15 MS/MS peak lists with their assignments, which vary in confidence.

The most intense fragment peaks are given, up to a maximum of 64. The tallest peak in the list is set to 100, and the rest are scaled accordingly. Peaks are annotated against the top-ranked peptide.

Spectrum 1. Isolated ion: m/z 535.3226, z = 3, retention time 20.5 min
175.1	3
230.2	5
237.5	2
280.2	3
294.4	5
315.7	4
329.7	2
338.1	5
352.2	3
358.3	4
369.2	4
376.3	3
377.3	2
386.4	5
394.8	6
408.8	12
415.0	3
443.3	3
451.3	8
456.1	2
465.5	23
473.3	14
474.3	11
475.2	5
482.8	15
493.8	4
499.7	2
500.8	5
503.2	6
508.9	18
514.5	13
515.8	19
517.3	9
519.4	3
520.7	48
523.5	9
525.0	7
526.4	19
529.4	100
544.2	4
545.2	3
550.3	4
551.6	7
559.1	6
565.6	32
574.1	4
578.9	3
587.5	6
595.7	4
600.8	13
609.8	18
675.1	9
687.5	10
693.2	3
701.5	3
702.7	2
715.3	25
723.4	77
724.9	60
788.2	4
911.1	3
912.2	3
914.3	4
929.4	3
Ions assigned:
y1 +R	175.1
y6	675.1
y7^2 +I	394.8
b1 +(tmt)-K(tmt)	587.5
b4^2 +AGT	408.8
b5^2 +I	465.5
b6^2 +T	515.8
b8^2 +ST	609.8
b8-18^2	600.8
a3	687.5
b3 or b10^2	715.3
precursor-18^3	529.4
Interpretation: (tmt)-K(tmt)AGTITSTPNR
Assignment confidence: 0.99
Molecular formula: C63[13C]8H124N18[15N]2O21
Bond coverage: 6 of 10
Protein match: Protein phosphatase 1H (Ppm1h, Q3UYC0)
Residues: 106-116
Measured neutral mass: 1602.946 Da

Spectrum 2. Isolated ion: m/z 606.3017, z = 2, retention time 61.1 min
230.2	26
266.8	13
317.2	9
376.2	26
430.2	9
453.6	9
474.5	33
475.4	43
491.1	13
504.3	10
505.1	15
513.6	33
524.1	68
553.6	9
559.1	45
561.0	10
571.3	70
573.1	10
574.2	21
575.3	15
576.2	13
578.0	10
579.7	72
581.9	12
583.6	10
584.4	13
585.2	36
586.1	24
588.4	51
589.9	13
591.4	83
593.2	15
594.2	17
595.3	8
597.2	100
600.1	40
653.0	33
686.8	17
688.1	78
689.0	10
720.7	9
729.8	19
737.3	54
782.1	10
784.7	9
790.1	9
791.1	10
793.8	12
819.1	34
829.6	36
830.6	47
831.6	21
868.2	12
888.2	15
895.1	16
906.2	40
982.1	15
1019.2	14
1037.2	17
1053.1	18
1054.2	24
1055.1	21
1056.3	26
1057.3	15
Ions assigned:
y4	524.1
y5 +E	653.0
y6 +E	782.1
y7 +L	895.1
b2 +(tmt)-SL	430.2
b3 +E	559.1
b4 +E	688.1
b5 +M	819.1
b6 +S	906.2
b7 +M	1037.2
b6-18	888.2
b7-18	1019.2
precursor-18^2	597.2
b4 isotope	689.0
Interpretation: (tmt)-SLEEMSMR
Assignment confidence: 0.99
Molecular formula: C46[13C]4H87N12[15N]O17S2
Bond coverage: 7 of 7
Protein match: Unconventional myosin-XVIIIa (Myo18a, Q9JMH9)
Residues: 35-42
Measured neutral mass: 1210.589 Da

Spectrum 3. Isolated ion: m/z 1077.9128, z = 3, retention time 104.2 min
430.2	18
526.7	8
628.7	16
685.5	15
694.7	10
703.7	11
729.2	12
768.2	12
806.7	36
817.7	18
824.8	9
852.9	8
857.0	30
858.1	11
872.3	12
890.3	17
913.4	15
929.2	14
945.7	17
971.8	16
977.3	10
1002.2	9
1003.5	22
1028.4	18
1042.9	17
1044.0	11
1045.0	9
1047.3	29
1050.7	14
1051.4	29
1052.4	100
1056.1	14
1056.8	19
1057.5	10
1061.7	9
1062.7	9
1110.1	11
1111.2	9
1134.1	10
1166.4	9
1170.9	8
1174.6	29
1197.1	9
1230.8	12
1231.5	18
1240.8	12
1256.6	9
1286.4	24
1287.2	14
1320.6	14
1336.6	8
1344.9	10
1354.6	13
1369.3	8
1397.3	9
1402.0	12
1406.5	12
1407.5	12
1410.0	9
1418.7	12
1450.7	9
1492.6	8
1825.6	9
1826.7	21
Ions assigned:
y4	430.2
y11	1052.4
y11^2	526.7
y15^2	703.7
y17^2 +EL	824.8
y24^2	1174.6
b15^2	857.0
b16^2 +L	913.4
b27^2	1402.0
b28^2 +P	1450.7
Interpretation: (tmt)-GPDAAPFLLGLSTNELPLSGPPTGAAQPSAR
Assignment confidence: 0.60
Other possibilities: something else 0.40
Measured neutral mass: 3230.717 Da

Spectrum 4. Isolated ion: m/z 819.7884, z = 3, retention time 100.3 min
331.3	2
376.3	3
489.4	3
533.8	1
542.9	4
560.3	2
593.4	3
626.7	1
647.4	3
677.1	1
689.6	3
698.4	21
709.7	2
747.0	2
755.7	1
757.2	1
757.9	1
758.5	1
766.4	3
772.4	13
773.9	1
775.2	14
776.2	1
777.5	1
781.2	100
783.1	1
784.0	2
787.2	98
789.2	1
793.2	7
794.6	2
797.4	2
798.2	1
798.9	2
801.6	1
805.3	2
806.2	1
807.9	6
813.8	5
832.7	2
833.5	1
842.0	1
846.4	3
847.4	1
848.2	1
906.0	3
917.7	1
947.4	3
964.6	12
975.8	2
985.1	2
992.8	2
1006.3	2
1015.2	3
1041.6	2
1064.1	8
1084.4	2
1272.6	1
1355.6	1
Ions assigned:
y1 +K(tmt)	376.3
y2 +L	489.4
y4 +SA	647.4
y5 +Q	775.2
y6 +A	846.4
y7 +T	947.4
y8^2 +H	542.9
y9^2 +T	593.4
y11^2 +PI	698.4
y18^2	1064.1
y18^3	709.7
b15^2	906.0
b18^2 +SAL	1041.6
y18-98^2	1015.2
b8-98	964.6
b14-98^2	793.2
b18-98^2	992.8
a6	766.4
precursor-98^3	787.2
precursor-18^3	813.8
y5 isotope	776.2
y6 isotope	847.4
Interpretation: (tmt)-TPPVAVTS(ph)PITHTAQSALK(tmt)
Assignment confidence: 0.80
Other possibilities: (tmt)-TPPVAVT(ph)SPITHTAQSALK(tmt) 0.15
These differ only in where the modification sits.
Protein match: Neuron navigator 1 (Nav1, Q8CH77)
Residues: 537-555
Measured neutral mass: 2456.343 Da

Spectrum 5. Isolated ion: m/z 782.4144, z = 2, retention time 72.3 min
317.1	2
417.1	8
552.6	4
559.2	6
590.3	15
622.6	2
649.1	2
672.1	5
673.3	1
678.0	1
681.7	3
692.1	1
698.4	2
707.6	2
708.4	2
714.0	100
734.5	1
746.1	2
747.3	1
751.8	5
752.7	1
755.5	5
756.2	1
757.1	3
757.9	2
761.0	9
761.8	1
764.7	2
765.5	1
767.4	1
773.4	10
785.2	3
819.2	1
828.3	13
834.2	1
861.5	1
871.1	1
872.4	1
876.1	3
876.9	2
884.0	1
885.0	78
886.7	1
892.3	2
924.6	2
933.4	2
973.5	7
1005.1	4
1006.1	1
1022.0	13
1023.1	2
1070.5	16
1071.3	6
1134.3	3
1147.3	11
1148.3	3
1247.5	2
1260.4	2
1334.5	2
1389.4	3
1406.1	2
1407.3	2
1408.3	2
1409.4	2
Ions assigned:
y3 +LER	417.1
y7	892.3
y8 +L	1005.1
y9 +E	1134.3
b3 +(tmt)-SLE	559.2
b4 +L	672.1
b5 +L	785.2
b8 +SC(cam)D	1147.3
b10 +LE	1389.4
y6-18	761.0
precursor-18^2	773.4
y6-18 isotope	761.8
y8 isotope	1006.1
b8 isotope	1148.3
Interpretation: (tmt)-SLELLSC(cam)DLER
Assignment confidence: 0.90
Molecular formula: C63[13C]4H115N16[15N]O23S
Bond coverage: 6 of 10
Protein match: Volume-regulated anion channel subunit LRRC8B (Lrrc8b, Q5DU41)
Residues: 589-599
Measured neutral mass: 1562.814 Da

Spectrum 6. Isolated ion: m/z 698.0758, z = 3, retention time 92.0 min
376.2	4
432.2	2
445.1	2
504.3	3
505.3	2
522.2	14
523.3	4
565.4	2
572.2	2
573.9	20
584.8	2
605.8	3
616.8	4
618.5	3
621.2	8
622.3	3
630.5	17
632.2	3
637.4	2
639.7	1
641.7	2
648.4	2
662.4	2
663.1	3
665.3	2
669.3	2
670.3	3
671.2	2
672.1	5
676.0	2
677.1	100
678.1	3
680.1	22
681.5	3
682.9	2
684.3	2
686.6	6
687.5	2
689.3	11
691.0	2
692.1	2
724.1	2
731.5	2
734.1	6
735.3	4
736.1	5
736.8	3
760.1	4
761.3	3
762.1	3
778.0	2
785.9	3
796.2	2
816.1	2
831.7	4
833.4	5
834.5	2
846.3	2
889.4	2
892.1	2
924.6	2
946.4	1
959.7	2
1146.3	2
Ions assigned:
y4	522.2
y7 +VLV	833.4
b8^2	573.9
b9^2 +L	630.5
b10^2 +V	680.1
b12^2 +LV	785.9
y4 isotope	523.3
Interpretation: (tmt)-GVNLFEQELVLVPIHR
Assignment confidence: 0.90
Molecular formula: C94[13C]4H159N24[15N]O25
Bond coverage: 4 of 15
Protein match: Sentrin-specific protease 2 (Senp2, Q91ZX6)
Residues: 459-474
Measured neutral mass: 2091.206 Da

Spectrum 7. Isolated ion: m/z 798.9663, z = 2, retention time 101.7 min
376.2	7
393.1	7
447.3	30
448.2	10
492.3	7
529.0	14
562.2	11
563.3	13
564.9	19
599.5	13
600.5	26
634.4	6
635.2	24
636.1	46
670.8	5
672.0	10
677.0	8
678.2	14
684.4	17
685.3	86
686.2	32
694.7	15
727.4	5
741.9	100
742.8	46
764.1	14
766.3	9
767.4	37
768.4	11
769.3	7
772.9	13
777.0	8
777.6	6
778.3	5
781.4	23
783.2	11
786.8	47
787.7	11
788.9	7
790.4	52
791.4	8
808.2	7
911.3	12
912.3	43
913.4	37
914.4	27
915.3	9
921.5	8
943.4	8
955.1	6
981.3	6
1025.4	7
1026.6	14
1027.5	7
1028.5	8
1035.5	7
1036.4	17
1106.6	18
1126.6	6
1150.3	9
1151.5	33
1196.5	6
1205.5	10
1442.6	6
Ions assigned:
y1 +K(tmt)	376.2
y2 +A	447.3
y3 +D	562.2
b1 +(tmt)-Y	393.1
b2 +V	492.3
b7	1035.5
y2 isotope	448.2
Interpretation: (tmt)-YVTTILDDAK(tmt)
Assignment confidence: 0.90
Molecular formula: C67[13C]8H123N13[15N]2O22
Bond coverage: 5 of 9
Measured neutral mass: 1595.918 Da

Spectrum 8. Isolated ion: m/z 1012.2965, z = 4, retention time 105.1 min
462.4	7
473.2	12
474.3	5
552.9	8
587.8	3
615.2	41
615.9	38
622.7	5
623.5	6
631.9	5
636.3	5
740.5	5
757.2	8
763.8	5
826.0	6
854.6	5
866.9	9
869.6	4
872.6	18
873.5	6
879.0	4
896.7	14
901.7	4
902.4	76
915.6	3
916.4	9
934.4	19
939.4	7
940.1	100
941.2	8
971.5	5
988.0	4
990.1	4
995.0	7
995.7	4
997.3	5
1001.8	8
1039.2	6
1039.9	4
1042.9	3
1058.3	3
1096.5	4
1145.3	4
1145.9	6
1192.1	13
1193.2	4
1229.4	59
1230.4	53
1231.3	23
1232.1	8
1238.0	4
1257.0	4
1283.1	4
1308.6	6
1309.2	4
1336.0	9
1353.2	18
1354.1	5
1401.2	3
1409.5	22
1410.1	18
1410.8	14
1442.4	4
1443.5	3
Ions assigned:
y2 +PK(tmt)	473.2
y3 +Y	636.3
y9	1229.4
y9^2	615.2
y24^2	1336.0
b22^2	1238.0
b26^2	1409.5
y6-18	902.4
y2 isotope	474.3
y9 isotope	1230.4
Interpretation: (tmt)-VIQAQTAYSANPASQAFVLVDASAALPPDGNLYPK(tmt)
Assignment confidence: 0.60
Other possibilities: something else 0.40
Measured neutral mass: 4045.157 Da

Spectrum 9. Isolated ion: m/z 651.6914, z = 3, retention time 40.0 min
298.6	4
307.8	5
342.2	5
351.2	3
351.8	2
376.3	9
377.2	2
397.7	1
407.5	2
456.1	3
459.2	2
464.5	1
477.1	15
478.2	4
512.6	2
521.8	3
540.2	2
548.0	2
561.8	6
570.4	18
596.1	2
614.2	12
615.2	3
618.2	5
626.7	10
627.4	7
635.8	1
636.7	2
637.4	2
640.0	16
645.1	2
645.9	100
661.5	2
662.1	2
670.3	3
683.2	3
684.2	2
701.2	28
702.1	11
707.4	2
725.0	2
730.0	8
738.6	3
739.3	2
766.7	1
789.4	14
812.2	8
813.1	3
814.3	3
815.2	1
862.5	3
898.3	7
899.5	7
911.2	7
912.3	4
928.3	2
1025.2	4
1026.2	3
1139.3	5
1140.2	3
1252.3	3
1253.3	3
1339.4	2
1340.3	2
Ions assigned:
y1 +K(tmt)	376.3
y2 +T	477.1
y3 +H	614.2
y4 +S	701.2
y4^2	351.2
y6 +NI	928.3
y7^2 +N	521.8
b2 +(tmt)-FY	540.2
b5 +GSQ	812.2
b6 +V	911.2
b7 +N	1025.2
b8 +N	1139.3
b8^2	570.4
b10 +IS	1339.4
b12^2 +HT	789.4
y2-18	459.2
y4-18	683.2
precursor-18^3	645.9
y2 isotope	478.2
y3 isotope	615.2
y4 isotope	702.1
b5 isotope	813.1
b6 isotope	912.3
b7 isotope	1026.2
b8 isotope	1140.2
b10 isotope	1340.3
Interpretation: (tmt)-FYGSQVNNISHTK(tmt)
Assignment confidence: 0.99
Molecular formula: C82[13C]8H139N21[15N]2O25
Bond coverage: 9 of 12
Protein match: Actin nucleation-promoting factor WASL (Wasl, Q91YD9)
Residues: 171-183
Measured neutral mass: 1952.052 Da

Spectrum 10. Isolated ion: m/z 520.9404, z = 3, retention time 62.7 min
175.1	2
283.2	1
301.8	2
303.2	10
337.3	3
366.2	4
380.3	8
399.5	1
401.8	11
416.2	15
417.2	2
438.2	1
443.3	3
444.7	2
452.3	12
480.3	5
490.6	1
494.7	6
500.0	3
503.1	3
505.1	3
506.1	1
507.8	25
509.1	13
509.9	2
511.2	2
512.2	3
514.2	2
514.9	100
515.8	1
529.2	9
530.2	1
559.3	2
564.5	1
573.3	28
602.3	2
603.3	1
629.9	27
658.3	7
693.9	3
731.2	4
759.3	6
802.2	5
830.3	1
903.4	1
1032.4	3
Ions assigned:
y1 +R	175.1
y2 +Q	303.2
y3 +L	416.2
y4 +I	529.2
y5 +E	658.3
y6 +T	759.3
y6^2	380.3
y7 +A	830.3
b4	731.2
b5 +A	802.2
b5^2	401.8
b6^2 +T	452.3
b7 +E	1032.4
b8^2 +I	573.3
b9^2 +L	629.9
b10^2 +Q	693.9
y4-17	512.2
b6-18^2	443.3
b7-18^2	507.8
precursor-18^3	514.9
y3 isotope	417.2
y4 isotope	530.2
Interpretation: (tmt)-EEDQATEILQR
Assignment confidence: 0.99
Molecular formula: C62[13C]4H110N17[15N]O25
Bond coverage: 7 of 10
Protein match: Solute carrier family 2, facilitated glucose transporter member 3 (Slc2a3, P32037)
Residues: 218-228
Measured neutral mass: 1559.799 Da

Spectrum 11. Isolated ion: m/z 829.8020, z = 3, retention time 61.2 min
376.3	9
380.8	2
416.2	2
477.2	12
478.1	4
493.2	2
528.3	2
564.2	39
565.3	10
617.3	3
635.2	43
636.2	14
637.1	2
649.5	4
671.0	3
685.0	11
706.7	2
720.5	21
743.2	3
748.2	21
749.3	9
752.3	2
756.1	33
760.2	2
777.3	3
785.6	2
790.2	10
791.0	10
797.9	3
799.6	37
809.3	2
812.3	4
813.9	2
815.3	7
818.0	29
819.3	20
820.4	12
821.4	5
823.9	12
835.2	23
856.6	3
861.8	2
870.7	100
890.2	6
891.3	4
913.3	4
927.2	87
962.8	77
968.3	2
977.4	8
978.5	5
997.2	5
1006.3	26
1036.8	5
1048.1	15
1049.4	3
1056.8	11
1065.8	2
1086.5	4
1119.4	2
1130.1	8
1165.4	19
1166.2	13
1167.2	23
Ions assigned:
y1 +K(tmt)	376.3
y2 +T	477.2
y3 +S	564.2
y4 +A	635.2
y5 +L	748.2
y6 +A	819.3
y7 +A	890.2
y8 +S	977.4
y10 +AA	1119.4
b2 +(tmt)-SV	416.2
b5 +STR	760.2
b7^2 +PQ	493.2
b11^2	649.5
b12^2 +A	685.0
b13^2 +A	720.5
b14^2 +A	756.1
b15^2 +S	799.6
b16^2 +A	835.2
b17^2 +A	870.7
b18^2 +L	927.2
b19^2 +A	962.8
b20^2 +S	1006.3
b21^2 +T	1056.8
y4-18	617.3
b7-17	968.3
b15-18^2	790.2
precursor-18^3	823.9
y2 isotope	478.1
y3 isotope	565.3
y4 isotope	636.2
y5 isotope	749.3
y6 isotope	820.4
y7 isotope	891.3
y8 isotope	978.5
Interpretation: (tmt)-SVSTRPQPAGSAAASAALASTK(tmt)
Assignment confidence: 0.99
Molecular formula: C100[13C]8H185N29[15N]2O35
Bond coverage: 14 of 21
Protein match: Synergin gamma (Synrg, Q5SV85)
Residues: 636-657
Measured neutral mass: 2486.384 Da

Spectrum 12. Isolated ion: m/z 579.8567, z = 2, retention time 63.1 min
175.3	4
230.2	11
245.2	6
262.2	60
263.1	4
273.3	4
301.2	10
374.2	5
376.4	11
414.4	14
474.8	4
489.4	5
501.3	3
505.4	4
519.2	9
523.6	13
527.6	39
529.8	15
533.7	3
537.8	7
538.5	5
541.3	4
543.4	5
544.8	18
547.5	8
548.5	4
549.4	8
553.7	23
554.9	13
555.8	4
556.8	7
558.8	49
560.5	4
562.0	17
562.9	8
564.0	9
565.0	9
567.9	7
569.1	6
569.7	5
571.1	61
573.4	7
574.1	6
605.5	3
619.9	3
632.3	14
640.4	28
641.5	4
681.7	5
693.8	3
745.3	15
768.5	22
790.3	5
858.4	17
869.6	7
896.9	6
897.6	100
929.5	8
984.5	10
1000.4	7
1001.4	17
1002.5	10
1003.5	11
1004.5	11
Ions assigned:
y1 +R	175.3
y2 +S	262.2
y4 +QE	519.2
y5 +I	632.3
y6 +L	745.3
y7 +L	858.4
b1 +(tmt)-A	301.2
b2 +L	414.4
b3 +L	527.6
b4 +I	640.4
b5 +Q	768.5
b6 +E	897.6
b7 +S	984.5
y2-17	245.2
y3-17	374.2
y4-18	501.3
a1	273.3
a6	869.6
precursor-18^2	571.1
b4 isotope	641.5
Interpretation: (tmt)-ALLIQESR
Assignment confidence: 0.99
Molecular formula: C48[13C]4H92N13[15N]O15
Bond coverage: 7 of 7
Protein match: E3 ubiquitin-protein ligase UBR3 (Ubr3, Q5U430)
Residues: 1735-1742
Measured neutral mass: 1157.699 Da

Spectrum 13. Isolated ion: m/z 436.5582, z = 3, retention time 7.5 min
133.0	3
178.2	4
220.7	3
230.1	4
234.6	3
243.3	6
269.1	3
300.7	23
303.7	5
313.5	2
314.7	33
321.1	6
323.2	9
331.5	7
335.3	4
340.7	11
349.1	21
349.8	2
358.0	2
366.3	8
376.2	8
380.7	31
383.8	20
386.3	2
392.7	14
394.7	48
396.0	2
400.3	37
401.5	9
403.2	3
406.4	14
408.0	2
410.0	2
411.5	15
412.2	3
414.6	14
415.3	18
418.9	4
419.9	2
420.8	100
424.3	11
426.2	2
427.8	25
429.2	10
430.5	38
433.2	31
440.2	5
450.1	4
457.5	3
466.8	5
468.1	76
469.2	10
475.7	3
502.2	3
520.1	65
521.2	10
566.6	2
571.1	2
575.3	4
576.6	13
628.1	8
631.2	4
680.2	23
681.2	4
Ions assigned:
y1 +K(tmt)	376.2
y2 +G	433.2
y3 +S	520.1
y4 +C(cam)	680.2
y4^2	340.7
y5^2 +C(cam)	420.8
b2 +(tmt)-TH	468.1
b3 +C(cam)	628.1
b3^2	314.7
b4^2 +C(cam)	394.7
y5-18^2	411.5
b2-18	450.1
b5-18^2	429.2
a2	440.2
precursor-18^3	430.5
b2 isotope	469.2
y3 isotope	521.2
y4 isotope	681.2
Interpretation: (tmt)-THC(cam)C(cam)SGK(tmt)
Assignment confidence: 0.99
Molecular formula: C47[13C]8H92N14[15N]2O16S2
Bond coverage: 5 of 6
Protein match: Adhesion G protein-coupled receptor L3 (Adgrl3, Q80TS3)
Residues: 1208-1214
Measured neutral mass: 1306.653 Da

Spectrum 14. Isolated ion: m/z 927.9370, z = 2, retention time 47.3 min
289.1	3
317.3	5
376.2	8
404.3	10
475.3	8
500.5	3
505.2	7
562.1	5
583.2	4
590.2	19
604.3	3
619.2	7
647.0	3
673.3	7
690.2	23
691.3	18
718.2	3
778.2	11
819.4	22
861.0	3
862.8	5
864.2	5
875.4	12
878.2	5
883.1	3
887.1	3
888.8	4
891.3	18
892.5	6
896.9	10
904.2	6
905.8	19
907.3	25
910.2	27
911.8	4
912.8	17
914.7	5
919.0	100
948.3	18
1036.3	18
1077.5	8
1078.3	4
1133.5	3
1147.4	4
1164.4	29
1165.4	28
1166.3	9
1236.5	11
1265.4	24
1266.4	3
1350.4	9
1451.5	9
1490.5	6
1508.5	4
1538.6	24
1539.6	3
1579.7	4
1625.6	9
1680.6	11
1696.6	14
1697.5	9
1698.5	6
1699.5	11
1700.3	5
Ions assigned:
y5	505.2
y6 +N	619.2
y7 +A	690.2
y8 +E	819.4
y9 +E	948.3
y10 +E	1077.5
y11 +S	1164.4
y12 +T	1265.4
y13 +W	1451.5
y14 +S	1538.6
b1 +(tmt)-S	317.3
b2 +S	404.3
b3 +W	590.2
b5 +TS	778.2
b6 +E	907.3
b7 +E	1036.3
b9 +EA	1236.5
b10 +N	1350.4
b12 +SA	1508.5
b13 +A	1579.7
b14 +T	1680.6
b12-18	1490.5
a1	289.1
a2	376.2
a3	562.1
precursor-18^2	919.0
y10 isotope	1078.3
y12 isotope	1266.4
y14 isotope	1539.6
Interpretation: (tmt)-SSWTSEEEANSAATR
Assignment confidence: 0.99
Molecular formula: C73[13C]4H120N21[15N]O31
Bond coverage: 13 of 14
Protein match: Huntingtin (Htt, P42859)
Residues: 1087-1101
Measured neutral mass: 1853.859 Da

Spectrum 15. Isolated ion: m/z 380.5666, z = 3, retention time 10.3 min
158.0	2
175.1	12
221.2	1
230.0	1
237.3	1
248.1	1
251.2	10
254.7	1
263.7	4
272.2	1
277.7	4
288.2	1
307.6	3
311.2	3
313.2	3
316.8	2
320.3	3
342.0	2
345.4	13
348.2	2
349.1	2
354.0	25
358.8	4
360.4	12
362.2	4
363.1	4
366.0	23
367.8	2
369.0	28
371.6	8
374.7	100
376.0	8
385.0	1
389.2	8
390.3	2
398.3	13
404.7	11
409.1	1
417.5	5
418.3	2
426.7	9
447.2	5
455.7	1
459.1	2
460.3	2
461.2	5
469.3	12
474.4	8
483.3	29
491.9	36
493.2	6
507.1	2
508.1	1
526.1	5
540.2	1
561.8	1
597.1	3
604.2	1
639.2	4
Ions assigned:
y1 +R	175.1
y3 +TI	389.2
y4^2 +H	263.7
y5^2 +L	320.3
y6^2 +R	398.3
b1 +(tmt)-D	345.4
b5^2	426.7
b6-18^2	474.4
b2^2 or b4^3	251.2
b6^2 or b2-18	483.3
precursor-18^3	374.7
y3 isotope	390.3
Interpretation: (tmt)-DRLHTIR
Assignment confidence: 0.99
Molecular formula: C46[13C]4H87N16[15N]O13
Bond coverage: 6 of 6
Measured neutral mass: 1138.678 Da

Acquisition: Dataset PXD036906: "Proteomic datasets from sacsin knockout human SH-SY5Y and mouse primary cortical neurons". Taxonomy: Mus musculus. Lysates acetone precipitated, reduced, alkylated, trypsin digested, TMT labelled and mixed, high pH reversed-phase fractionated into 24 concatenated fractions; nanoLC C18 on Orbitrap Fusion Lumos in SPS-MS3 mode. The peptides result from digestion with trypsin. Peptide fragmentation: CID. Fragments were measured at unit resolution, so match them within 0.5 m/z.